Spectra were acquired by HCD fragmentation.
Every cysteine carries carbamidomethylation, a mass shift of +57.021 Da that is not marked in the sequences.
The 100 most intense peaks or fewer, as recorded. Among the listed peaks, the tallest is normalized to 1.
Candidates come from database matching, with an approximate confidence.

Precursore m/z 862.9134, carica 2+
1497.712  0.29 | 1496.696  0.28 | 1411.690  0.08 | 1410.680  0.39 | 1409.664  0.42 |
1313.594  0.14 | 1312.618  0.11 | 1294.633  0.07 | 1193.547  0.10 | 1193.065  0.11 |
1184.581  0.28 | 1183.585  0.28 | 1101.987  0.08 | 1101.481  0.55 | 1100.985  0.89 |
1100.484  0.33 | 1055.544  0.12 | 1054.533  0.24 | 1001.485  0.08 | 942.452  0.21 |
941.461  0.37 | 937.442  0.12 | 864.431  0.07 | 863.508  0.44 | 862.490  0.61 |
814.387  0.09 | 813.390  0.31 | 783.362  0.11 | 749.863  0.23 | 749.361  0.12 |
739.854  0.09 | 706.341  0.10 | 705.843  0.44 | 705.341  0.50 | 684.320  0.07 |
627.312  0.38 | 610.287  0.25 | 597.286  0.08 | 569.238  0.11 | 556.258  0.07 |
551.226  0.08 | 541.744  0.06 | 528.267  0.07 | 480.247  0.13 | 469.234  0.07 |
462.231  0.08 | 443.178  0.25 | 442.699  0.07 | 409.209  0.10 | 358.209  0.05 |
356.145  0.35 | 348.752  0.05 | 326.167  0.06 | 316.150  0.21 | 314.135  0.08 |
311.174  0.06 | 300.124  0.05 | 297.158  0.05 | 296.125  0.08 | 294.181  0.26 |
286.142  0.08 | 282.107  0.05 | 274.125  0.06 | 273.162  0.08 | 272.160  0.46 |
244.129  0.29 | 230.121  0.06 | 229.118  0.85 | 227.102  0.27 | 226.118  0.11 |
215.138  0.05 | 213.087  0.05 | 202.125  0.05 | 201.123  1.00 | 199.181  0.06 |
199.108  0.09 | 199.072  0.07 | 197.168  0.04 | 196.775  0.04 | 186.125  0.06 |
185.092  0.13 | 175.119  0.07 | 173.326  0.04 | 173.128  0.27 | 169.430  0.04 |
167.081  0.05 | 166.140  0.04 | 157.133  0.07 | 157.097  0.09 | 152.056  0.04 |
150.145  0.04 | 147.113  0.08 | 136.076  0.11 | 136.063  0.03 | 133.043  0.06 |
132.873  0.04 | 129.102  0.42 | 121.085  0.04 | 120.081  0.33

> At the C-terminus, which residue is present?
Phenylalanine, symbol F.

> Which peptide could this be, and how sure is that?
VESPEEIQWFADKF - very high, 99%

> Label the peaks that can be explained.
| m/z | ion |
|---|---|
| 120.081 | imm F |
| 121.085 | imm F 13C |
| 157.097 | internal SP-CO |
| 167.081 | internal SP-H2O |
| 185.092 | internal SP |
| 199.108 | internal PE-CO |
| 201.123 | a2 |
| 202.125 | a2 13C |
| 227.102 | internal PE |
| 229.118 | b2 |
| 230.121 | b2 13C |
| 244.129 | internal DK |
| 294.181 | y2 |
| 296.125 | internal ESP-H2O |
| 314.135 | internal ESP |
| 316.150 | b3 |
| 356.145 | internal PEE |
| 409.209 | y3 |
| 443.178 | internal ESPE |
| 462.231 | y4-H2O |
| 480.247 | y4 |
| 597.286 | internal PEEIQ |
| 610.287 | y5-NH3 |
| 627.312 | y5 |
| 705.341 | y11 2+ |
| 705.843 | y11 2+ 13C |
| 706.341 | y11 2+ 13C2 |
| 739.854 | y12-H2O 2+ |
| 813.390 | y6 |
| 814.387 | y6 13C |
| 941.461 | y7 |
| 1054.533 | y8 |
| 1055.544 | y8 13C |
| 1183.585 | y9 |
| 1184.581 | y9 13C |
| 1294.633 | y10-H2O |
| 1312.618 | y10 |
| 1409.664 | y11 |
| 1410.680 | y11 13C |
| 1411.690 | y11 13C2 |
| 1496.696 | y12 |

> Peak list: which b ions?
b2 and b3.